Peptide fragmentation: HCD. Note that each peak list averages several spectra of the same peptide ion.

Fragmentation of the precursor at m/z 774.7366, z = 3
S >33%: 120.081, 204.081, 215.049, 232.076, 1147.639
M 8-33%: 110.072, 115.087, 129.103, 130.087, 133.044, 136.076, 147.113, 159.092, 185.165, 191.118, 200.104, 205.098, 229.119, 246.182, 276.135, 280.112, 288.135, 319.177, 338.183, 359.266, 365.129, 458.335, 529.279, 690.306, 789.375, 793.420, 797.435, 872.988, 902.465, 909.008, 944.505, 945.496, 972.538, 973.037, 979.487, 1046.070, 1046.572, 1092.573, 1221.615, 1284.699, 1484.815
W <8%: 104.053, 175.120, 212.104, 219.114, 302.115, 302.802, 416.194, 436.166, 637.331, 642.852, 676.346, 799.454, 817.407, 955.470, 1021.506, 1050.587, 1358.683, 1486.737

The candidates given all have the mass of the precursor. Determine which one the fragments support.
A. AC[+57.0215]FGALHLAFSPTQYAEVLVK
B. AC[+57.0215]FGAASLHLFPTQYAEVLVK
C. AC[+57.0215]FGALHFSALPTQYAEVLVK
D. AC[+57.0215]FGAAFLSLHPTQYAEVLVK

Option D, AC[+57.0215]FGAAFLSLHPTQYAEVLVK. b and y ions that find a matching peak: 10 for A, 11 for B, 10 for C and 15 for D.

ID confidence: secure
Ions assigned:
110.07: immonium H
120.08: immonium F
129.10: y1-H2O
130.09: y1-NH3
133.04: immonium C(cam)
136.08: immonium Y
147.11: y1
191.12: internal-AF-CO
200.10: internal-GAA
204.08: a2
205.10: internal-FG
219.11: internal-AF
229.12: internal-EV
232.08: b2
246.18: y2
276.14: internal-FGA
338.18: internal-SLH
359.27: y3
365.13: internal-C[+57.0215]FG
436.17: b4
458.34: y4
642.85: y11²⁺
690.31: internal-PTQYAE
799.45: y14²⁺
872.99: y15²⁺
972.54: y18²⁺
973.04: y18²⁺ isotope
1046.07: y19²⁺
1046.57: y19²⁺ isotope
1050.59: y9
1147.64: y10
1284.70: y11
1484.82: y13